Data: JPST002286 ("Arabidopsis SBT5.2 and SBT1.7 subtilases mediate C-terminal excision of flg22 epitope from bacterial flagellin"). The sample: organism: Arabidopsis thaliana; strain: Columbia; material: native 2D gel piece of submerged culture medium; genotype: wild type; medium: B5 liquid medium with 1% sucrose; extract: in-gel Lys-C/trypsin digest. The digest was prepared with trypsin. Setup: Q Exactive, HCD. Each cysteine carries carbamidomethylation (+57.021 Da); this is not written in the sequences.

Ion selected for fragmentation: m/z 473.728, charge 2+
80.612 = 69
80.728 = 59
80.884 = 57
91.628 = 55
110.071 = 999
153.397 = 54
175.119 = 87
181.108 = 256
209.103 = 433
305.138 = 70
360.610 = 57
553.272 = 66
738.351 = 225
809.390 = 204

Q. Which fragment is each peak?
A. y1 at 175.119, y5 at 553.272, y7 at 738.351, y8 at 809.390, b2 at 209.103, b7++ at 305.138, a2 at 181.108, imm(H) at 110.071

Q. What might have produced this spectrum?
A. HANAGSAYR
Chance of being right: 99%

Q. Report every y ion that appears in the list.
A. y1, y5, y7 and y8.

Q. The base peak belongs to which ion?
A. The m/z 110.071 peak is imm(H), meaning the immonium ion of histidine.